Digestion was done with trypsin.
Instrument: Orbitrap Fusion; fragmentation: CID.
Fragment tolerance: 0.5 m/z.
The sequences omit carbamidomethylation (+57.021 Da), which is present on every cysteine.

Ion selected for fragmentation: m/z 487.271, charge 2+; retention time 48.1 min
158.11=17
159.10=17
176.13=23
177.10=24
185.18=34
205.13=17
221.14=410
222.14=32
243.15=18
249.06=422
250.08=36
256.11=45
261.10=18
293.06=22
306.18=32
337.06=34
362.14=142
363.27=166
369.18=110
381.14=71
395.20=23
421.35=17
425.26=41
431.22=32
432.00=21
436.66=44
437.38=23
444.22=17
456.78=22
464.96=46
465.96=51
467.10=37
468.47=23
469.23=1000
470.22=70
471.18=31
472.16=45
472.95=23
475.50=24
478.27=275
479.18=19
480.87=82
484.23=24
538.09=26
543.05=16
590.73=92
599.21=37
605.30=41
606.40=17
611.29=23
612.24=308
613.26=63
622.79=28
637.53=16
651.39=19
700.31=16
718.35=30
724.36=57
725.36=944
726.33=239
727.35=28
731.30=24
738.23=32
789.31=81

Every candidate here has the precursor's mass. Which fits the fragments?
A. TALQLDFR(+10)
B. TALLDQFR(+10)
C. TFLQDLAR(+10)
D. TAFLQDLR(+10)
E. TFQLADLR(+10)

Result: C, TFLQDLAR(+10).

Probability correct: 99%
Peak assignments:
y(1) 185.18
a(2) 221.14
b(2) 249.06
y(2) 256.11
b(3) 362.14
y(6)²⁺ 363.27
y(3) 369.18
y(7)²⁺ 436.66
b(4)-H2O 472.16
precursor-H2O²⁺ 478.27
y(4) 484.23
b(5) 605.30
b(5) isotope 606.40
y(5) 612.24
y(5) isotope 613.26
b(6)-H2O 700.31
b(6) 718.35
y(6) 725.36
y(6) isotope 726.33
b(7) 789.31